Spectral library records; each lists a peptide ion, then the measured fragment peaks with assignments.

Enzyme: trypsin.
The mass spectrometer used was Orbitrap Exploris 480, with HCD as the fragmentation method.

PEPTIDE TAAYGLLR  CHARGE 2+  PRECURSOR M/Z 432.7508
(692.402 100) "y6"
(145.096 87) "a2"
(173.090 68) "b2"
(621.366 51) "y5"
(458.304 39) "y4"
(244.127 16) "b3"
(136.074 16) "Imm-Y"
(175.117 14) "y1"
(763.440 14) "y7"
(207.111 8) "int(AY-CO)"
(271.174 5) "y2-NH3"
(120.080 5)
(189.085 4)
(129.101 4)
(649.383 4)
(424.259 4)
(226.117 3) "b3-H2O"
(401.285 3) "y3"
(288.201 3) "y2"
(311.186 3) "y5 2+"
(638.370 3)
(509.778 3)
(199.106 3)
(127.086 2)
(147.111 2)
(323.145 2)
(675.375 2) "y6-NH3"
(143.081 2) "int(AA)"
(217.080 2)
(292.126 2) "int(AYG)"
(604.335 2) "y5-NH3"
(235.105 2) "int(AY)"
(261.158 2)
(155.080 2) "b2-H2O"
(276.155 2)
(133.042 2)
(533.272 2)
(405.209 2) "int(AYGL)"
(334.172 2) "int(YGL)"
(126.054 2)
(411.240 2)
(379.195 2)
(388.216 2)
(244.158 2)
(143.117 2)
(251.101 1)
(441.278 1) "y4-NH3"
(423.741 1) "precursor-H2O 2+"
(389.236 1)
(524.324 1)
(540.322 1)
(559.308 1)
(363.168 1)
(208.112 1) "int(AY-CO) isotope"
(862.460 1)
(161.073 1)
(270.105 1)
(203.119 1)
(716.402 1)
(158.090 1) "y1-NH3"
(258.144 1)
Conf.: high, 99%